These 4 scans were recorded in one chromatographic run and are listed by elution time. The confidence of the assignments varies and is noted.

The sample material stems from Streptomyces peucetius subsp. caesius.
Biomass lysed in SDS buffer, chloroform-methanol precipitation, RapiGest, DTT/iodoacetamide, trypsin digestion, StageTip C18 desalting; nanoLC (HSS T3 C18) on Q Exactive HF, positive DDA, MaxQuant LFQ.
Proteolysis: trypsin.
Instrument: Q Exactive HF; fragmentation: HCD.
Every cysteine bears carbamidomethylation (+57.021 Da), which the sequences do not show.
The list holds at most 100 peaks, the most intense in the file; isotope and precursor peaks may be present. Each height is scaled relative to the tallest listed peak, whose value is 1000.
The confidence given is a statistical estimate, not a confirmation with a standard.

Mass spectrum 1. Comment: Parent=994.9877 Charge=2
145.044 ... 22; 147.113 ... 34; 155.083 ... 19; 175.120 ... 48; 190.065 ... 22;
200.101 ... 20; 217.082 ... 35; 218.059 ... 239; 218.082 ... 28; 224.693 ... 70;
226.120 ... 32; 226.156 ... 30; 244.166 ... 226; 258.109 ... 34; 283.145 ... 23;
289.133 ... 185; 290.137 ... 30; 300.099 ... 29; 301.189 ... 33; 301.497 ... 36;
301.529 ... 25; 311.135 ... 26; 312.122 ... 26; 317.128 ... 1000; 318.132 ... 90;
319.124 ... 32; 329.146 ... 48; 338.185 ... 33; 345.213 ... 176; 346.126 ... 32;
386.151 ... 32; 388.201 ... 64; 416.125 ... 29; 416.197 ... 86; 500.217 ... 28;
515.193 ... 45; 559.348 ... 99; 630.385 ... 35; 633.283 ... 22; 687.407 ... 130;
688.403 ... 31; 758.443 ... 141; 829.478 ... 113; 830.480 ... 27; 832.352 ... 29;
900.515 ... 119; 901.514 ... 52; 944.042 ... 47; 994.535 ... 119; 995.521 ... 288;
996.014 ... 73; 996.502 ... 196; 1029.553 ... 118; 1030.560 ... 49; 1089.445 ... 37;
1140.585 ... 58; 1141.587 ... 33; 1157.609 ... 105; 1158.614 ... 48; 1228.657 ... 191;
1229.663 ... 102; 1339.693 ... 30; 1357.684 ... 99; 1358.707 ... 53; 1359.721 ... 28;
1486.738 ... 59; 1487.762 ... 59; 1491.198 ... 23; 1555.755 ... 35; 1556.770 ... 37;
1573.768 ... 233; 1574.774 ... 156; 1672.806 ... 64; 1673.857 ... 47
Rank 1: unassigned
Measured neutral mass: 1987.961 Da

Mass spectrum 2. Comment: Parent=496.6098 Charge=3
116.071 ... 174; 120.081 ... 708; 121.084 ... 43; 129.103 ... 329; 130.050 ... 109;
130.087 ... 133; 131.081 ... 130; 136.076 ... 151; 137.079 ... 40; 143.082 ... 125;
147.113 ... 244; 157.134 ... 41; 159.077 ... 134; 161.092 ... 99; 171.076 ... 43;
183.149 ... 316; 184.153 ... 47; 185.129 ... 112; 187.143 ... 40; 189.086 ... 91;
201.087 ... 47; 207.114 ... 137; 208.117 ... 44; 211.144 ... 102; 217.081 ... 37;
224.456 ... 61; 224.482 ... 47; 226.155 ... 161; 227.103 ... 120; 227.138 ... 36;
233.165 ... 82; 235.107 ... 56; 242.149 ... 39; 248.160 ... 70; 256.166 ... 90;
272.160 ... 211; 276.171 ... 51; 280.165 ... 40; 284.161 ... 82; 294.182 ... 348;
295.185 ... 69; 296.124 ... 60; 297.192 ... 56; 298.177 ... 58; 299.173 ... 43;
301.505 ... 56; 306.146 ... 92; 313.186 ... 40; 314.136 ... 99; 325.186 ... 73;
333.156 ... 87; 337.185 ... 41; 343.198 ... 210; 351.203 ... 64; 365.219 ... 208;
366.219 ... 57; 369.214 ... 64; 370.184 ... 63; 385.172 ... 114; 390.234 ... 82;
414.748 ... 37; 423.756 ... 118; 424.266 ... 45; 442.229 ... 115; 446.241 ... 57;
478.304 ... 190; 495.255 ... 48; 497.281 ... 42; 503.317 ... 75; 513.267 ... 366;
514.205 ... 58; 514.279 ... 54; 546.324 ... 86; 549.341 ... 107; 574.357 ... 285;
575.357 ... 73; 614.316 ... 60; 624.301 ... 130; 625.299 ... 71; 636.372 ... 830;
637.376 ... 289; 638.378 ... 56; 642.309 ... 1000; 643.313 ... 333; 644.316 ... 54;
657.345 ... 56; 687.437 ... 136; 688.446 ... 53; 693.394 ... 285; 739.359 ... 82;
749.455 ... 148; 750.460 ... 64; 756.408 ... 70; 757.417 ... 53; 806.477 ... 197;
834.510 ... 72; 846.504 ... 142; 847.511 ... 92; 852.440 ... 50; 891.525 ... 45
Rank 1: not identified
Measured neutral mass: 1486.808 Da
Some peaks fit a peptide that may have been co-isolated: TGFIALGSVK (2+), giving 147.113 y1, 159.077 b2, 306.146 b3, 390.234 y4, 503.317 y5, 574.357 y6, 687.437 y7, 834.510 y8, 891.525 y9

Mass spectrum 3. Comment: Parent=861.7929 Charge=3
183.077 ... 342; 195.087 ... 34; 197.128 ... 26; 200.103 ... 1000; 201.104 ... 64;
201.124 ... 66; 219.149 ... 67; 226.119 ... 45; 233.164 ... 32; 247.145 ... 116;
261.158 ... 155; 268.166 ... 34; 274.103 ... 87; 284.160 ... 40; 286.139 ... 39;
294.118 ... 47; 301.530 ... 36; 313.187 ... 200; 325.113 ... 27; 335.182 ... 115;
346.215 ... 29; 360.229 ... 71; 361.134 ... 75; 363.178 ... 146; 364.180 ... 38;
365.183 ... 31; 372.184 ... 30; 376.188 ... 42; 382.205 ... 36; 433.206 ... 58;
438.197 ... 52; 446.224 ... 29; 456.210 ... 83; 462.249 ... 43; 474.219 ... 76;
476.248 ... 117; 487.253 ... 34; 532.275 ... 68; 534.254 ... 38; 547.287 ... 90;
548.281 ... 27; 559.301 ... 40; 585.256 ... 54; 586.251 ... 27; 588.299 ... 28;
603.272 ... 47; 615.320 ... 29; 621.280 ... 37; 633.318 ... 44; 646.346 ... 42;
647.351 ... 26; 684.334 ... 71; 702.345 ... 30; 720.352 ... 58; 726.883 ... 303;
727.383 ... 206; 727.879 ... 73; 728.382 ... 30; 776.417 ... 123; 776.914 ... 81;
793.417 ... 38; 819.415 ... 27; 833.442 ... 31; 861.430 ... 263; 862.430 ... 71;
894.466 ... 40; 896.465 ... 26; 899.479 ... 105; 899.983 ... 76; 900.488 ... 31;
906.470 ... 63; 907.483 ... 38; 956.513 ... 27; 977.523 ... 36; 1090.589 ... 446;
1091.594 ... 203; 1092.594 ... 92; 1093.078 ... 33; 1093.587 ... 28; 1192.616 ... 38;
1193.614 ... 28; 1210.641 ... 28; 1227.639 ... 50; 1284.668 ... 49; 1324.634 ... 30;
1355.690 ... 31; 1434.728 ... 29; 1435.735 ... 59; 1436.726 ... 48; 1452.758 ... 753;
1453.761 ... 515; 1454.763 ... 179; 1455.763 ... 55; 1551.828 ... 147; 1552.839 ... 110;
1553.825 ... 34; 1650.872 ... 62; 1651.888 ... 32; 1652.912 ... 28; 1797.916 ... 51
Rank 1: no confident match
Measured neutral mass: 2582.357 Da

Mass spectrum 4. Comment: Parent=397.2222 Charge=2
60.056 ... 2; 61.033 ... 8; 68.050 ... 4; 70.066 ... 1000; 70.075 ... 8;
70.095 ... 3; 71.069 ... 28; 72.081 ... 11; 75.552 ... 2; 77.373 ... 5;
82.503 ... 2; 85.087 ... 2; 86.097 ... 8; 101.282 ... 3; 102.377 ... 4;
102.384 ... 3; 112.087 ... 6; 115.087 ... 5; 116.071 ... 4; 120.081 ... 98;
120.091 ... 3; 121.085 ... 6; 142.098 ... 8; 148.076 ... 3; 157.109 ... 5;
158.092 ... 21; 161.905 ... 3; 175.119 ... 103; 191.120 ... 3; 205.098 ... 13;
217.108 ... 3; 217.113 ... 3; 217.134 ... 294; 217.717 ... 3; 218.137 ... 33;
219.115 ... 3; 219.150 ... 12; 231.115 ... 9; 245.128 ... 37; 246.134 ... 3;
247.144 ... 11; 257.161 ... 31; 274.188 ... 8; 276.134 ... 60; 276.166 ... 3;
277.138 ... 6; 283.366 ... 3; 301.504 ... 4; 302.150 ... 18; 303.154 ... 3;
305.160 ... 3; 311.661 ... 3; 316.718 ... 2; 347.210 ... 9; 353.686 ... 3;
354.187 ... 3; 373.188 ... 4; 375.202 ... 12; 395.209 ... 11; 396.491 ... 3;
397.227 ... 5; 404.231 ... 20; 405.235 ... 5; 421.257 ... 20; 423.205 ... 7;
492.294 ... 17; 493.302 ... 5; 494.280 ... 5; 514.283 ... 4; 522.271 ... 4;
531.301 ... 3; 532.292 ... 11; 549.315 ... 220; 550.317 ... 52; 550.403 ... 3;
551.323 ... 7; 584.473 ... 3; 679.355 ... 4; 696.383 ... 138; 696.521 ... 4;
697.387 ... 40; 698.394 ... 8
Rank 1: IMGFGLR [60%]
Measured neutral mass: 792.430 Da
Labelled peaks: 86.097 immonium L/I, 112.087 immonium R-NH3, 120.081 immonium F, 121.085 immonium F M+1, 157.109 y1-H2O, 158.092 y1-NH3, 175.119 y1, 302.150 b3, 303.154 b3 M+1, 375.202 GFGL internal, 492.294 y4, 493.302 y4 M+1, 532.292 y5-NH3, 549.315 y5, 550.317 y5 M+1, 551.323 y5 M+2